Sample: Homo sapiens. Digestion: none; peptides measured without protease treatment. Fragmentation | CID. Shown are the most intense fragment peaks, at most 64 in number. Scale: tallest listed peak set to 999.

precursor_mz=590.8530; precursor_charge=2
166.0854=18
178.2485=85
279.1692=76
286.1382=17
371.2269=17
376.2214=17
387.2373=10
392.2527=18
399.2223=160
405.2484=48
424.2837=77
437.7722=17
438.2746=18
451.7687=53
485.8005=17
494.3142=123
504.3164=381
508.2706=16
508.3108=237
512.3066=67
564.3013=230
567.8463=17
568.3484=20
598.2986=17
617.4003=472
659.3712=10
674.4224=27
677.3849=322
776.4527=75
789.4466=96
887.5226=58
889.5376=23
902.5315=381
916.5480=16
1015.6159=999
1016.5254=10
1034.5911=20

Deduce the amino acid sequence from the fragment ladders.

Precursor: m/z 590.8530; charge: 2+; neutral mass: 1179.691 Da.

y series, reading in from the C-terminus, initial value water plus a proton (19.018):
y1 166.0854: +147.0676 = F
y2 279.1692: +113.0838 = L/I
y3 392.2527: +113.0835 = L/I
y5 564.3013: +172.0486 = a gap, perhaps D + G
y6 677.3849: +113.0836 = L/I
y7 776.4527: +99.0678 = V
y8 889.5376: +113.0849 = L/I
MH+ minus the last y ion: 291.16 = a gap, perhaps K + Y

b series, reading in from the N-terminus, initial value a proton (1.007):
b? 405.2484: +404.2411 = a gap of unknown composition
b? 504.3164: +99.0680 = V
b? 617.4003: +113.0839 = L/I
b? 674.4224: +57.0221 = G
b? 789.4466: +115.0242 = D
b? 902.5315: +113.0849 = L/I
b? 1015.6159: +113.0844 = L/I
Whole peptide (MH+, less water) minus the last b ion: 147.07 = F

So far the sequence reads {291.16}LVLGDLLF, with masses in place of the unread parts. L = Leu or Ile.

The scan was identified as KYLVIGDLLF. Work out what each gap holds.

KY weighs 291.158, for the gap of 291.16.
Total: 1179.690 Da calculated, 1179.691 Da from the precursor.

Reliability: 0.99
Peak identities:
| m/z | ion |
|---|---|
| 166.0854 | y1 |
| 279.1692 | y2 |
| 392.2527 | y3 |
| 564.3013 | y5 |
| 677.3849 | y6 |
| 776.4527 | y7 |
| 889.5376 | y8 |
| 405.2484 | b3 |
| 504.3164 | b4 |
| 617.4003 | b5 |
| 674.4224 | b6 |
| 789.4466 | b7 |
| 902.5315 | b8 |
| 451.7687 | b8^2 |
| 1015.6159 | b9 |
| 508.3108 | b9^2 |
| 659.3712 | y6-18 |
| 1034.5911 | y9-18 |
| 387.2373 | b3-18 |
| 286.1382 | IGD internal |
| 376.2214 | YLV internal |
| 399.2223 | IGDL internal |